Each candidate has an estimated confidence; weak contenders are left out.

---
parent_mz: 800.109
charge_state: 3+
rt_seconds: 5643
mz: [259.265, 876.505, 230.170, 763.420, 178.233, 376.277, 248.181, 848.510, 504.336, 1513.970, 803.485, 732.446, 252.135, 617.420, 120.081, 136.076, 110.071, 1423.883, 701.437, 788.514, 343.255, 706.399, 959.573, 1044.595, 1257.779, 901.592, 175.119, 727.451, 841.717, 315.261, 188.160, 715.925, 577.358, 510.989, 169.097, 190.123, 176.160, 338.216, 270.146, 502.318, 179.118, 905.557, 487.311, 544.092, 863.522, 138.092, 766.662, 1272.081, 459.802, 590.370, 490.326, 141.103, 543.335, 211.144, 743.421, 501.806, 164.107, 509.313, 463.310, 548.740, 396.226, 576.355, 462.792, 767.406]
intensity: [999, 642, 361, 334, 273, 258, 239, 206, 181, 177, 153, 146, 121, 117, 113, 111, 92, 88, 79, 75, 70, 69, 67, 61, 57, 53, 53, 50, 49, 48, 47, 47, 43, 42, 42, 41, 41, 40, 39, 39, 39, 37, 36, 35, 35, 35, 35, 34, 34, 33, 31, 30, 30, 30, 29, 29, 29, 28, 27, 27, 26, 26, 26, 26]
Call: [TMT6plex]-IFSEGLPATM[Oxidation]FGVADIQK[TMT6plex]
Certainty: high
Formula: C104[13C]8H178N22[15N]2O31S
Theoretical neutral mass: 2397.3020 Da
Backbone bonds with an ion: 13 of 17
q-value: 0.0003
From protein: Uncharacterized protein YurT (yurT, O32161)
Stretches of unproven order: P7-A8, T9-F11, G12-V13
Peak labels: 376.277 = y1 | 504.336 = y2 | 617.420 = y3 | 732.446 = y4 | 803.485 = y5 | 959.573 = y7 | 343.255 = b1 | 490.326 = b2 | 577.358 = b3 | 706.399 = b4 | 763.420 = b5 | 876.505 = b6 | 1044.595 = b8 | 487.311 = y2-17 | 315.261 = a1 | 848.510 = a6 | 252.135 = int PAT-18 | 270.146 = int PAT | 120.081 = imm F | 230.170 = intact tag

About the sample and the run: Taxonomy: Bacillus subtilis PY79. Spores lysed in 8 M urea, reduced with TCEP, alkylated with chloroacetamide, digested with LysC and trypsin, C18 desalted, TMT10plex labelled, high-pH reversed-phase fractionated into 8 fractions; nano-UPLC C18 with Orbitrap Fusion Lumos HCD data-dependent acquisition. Experimental condition: strain: PY79; material: mature spores; extract: high pH reversed-phase peptide fraction; fraction: 6. The protease used was trypsin.